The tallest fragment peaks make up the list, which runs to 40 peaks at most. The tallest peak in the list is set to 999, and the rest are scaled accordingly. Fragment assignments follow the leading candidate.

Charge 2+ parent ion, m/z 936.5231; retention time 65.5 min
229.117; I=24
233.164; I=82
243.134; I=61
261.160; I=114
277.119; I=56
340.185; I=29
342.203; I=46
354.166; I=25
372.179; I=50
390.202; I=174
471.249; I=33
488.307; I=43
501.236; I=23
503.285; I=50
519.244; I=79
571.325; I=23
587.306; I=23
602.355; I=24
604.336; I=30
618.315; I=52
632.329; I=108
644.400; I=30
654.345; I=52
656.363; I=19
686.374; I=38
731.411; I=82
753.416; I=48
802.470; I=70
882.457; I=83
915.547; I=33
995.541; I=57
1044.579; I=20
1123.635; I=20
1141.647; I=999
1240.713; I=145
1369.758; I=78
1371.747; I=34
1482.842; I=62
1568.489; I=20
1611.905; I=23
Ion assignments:
m/z 488.307: y4+
m/z 644.400: y6+ +GV
m/z 802.470: y8+ +AS
m/z 915.547: y9+ +I
m/z 1141.647: y11+ +PE
m/z 571.325: y11++
m/z 1240.713: y12+ +V
m/z 1369.758: y13+ +E
m/z 1482.842: y14+ +L
m/z 261.160: b2+ +LF
m/z 390.202: b3+ +E
m/z 503.285: b4+ +L
m/z 632.329: b5+ +E
m/z 1123.635: y11-H2O+
m/z 233.164: a2+
m/z 604.336: a5+
m/z 229.117: internal EV
m/z 243.134: internal EL
m/z 277.119: internal FE
m/z 340.185: internal PEI
m/z 342.203: internal LEV
m/z 354.166: internal ELE-H2O
m/z 372.179: internal ELE
m/z 519.244: internal FELE
Proposed peptide: LFELEVPEIASGVVEIK [very high]
Formula: C87H142N18O27
Calculated mass: 1871.0292 Da
Bond coverage: 9 of 16
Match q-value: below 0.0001
From protein: Transcription termination/antitermination protein NusA (nusA, A0A0D8FWS4)
Location: 188-204
Taxon: Ferrimicrobium acidiphilum

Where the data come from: Sample species: Ferrimicrobium acidiphilum DSM 19497. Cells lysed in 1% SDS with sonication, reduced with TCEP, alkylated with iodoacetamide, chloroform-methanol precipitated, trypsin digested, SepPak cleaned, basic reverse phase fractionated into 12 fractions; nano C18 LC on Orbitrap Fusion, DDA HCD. Digestion enzyme: trypsin. The instrument in this experiment was Orbitrap Fusion; ions were fragmented by HCD.